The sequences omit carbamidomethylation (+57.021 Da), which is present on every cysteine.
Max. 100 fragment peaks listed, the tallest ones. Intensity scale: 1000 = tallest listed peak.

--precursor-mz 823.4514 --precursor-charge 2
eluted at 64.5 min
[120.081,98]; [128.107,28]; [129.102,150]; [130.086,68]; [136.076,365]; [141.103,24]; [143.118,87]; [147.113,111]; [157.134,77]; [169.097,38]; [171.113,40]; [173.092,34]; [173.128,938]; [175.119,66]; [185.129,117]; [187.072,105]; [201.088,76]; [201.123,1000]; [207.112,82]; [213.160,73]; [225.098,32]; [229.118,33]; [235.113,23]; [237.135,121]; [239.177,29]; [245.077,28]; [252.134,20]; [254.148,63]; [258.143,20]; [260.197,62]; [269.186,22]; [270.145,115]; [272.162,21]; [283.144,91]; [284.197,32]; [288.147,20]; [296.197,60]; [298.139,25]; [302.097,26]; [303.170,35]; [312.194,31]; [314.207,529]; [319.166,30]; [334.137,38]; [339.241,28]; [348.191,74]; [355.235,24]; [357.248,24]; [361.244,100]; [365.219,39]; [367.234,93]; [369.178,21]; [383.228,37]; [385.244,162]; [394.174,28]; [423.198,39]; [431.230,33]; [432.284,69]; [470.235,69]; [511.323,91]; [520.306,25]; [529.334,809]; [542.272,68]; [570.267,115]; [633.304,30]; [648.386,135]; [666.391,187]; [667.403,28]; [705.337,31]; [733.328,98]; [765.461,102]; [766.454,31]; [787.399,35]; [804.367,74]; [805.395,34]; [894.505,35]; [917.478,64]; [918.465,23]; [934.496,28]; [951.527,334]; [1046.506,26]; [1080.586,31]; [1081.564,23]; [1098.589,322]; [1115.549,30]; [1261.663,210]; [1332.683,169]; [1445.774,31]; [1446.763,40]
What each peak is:
ion	m/z
y1	147.113
y2	260.197
y3	361.244
y4	432.284
y5	529.334
y6	666.391
y7	765.461
y7 2+	383.228
y8	894.505
y9	951.527
y10	1098.589
y11	1261.663
y12	1332.683
y13	1445.774
b2	201.123
b3	314.207
b4	385.244
y1-H2O	129.102
y1-NH3	130.086
y5-H2O	511.323
y6-H2O	648.386
y9-NH3	934.496
y10-H2O	1080.586
y10-NH3	1081.564
b3-H2O	296.197
b4-H2O	367.234
a2	173.128
a4	357.248
int. PA-CO	141.103
int. LA-CO	157.134
int. PA	169.097
int. AT	173.092
int. LA	185.129
int. GE	187.072
int. VL	213.160
int. EV	229.118
int. VH	237.135
int. PAT-H2O	252.134
int. PAT	270.145
int. VLA	284.197
int. FGE	334.137
int. LAY	348.191
int. GEVH	423.198
immonium F	120.081
immonium Y	136.076
Peptide matches:
1. TVLAYFGEVHPATLK (0.99)
Modified residues: none; Monoisotopic mass: 1644.8875 Da; Precursor neutral mass: 1644.888 Da; Order not fixed by the main ion series: T1-V2

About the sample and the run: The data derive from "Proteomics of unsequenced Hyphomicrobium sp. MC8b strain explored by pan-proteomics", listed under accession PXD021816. Species sampled: Hyphomicrobium sp. MC8b. Experimental condition: strain: MC8b; material: cells; medium: mineral minimal medium; time: exponential phase; genome: PRJEB40967. The enzyme used for digestion was trypsin. Measurements were performed with Q Exactive HF as the instrument.